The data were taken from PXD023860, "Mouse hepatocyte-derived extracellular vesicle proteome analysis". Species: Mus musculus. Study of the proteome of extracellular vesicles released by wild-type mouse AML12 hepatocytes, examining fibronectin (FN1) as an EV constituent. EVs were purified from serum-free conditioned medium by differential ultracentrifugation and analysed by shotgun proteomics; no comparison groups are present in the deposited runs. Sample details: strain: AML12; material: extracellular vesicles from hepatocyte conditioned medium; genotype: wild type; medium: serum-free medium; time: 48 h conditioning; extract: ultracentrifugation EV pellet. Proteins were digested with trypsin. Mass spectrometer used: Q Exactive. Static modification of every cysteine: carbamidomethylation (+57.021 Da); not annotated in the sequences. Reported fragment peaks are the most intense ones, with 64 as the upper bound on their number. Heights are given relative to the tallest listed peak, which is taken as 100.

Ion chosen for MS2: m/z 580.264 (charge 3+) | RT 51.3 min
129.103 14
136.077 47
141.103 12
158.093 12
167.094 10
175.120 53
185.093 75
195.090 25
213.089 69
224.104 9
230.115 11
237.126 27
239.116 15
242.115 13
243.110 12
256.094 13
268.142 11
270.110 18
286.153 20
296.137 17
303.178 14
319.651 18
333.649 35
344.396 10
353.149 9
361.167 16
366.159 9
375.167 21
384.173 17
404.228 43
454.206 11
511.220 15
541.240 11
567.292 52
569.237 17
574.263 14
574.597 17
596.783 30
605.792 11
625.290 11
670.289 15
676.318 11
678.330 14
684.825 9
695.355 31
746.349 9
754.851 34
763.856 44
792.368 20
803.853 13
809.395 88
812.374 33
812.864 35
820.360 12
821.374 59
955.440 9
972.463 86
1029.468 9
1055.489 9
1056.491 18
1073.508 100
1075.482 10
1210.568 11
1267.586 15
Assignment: PDGTTGHTYNQYTQR (probable, 90%)
Modifications: none
Formula: C73H107N23O27
Calculated monoisotopic mass: 1737.7707 Da
Explained intensity: 85%
Bonds covered: 14 of 14
From protein: Fibronectin (Fn1, P11276)
Location: 2433-2447
Species: Mus musculus
Stretches of unproven order: none
Assignments:
ion	m/z
y1	175.12
y2	303.18
y3	404.23
y4	567.29
y5	695.36
y6	809.40
y7	972.46
y8	1073.51
y9	1210.57
y9++	605.79
y10	1267.59
y11++	684.83
y13++	763.86
y14++	821.37
b2	213.09
b3	270.11
b7++	333.65
b8++	384.17
y1-NH3	158.09
y2-NH3	286.15
y5-NH3	678.33
y6-NH3	792.37
y7-NH3	955.44
y8-H2O	1055.49
y8-NH3	1056.49
y9-H2O++	596.78
y10-H2O++	625.29
y13-H2O++	754.85
y14-H2O++	812.37
y14-NH3++	812.86
b4-H2O	353.15
b6-H2O	511.22
b8-H2O++	375.17
a2	185.09
a3	242.12
precursor-H2O+++	574.26
precursor-NH3+++	574.60
int(GH-CO)	167.09
int(GH)	195.09
int(TQ)	230.12
int(HT)	239.12
int(NQ)	243.11
int(TGH)	296.14
int(YNQY)	569.24
Y immonium	136.08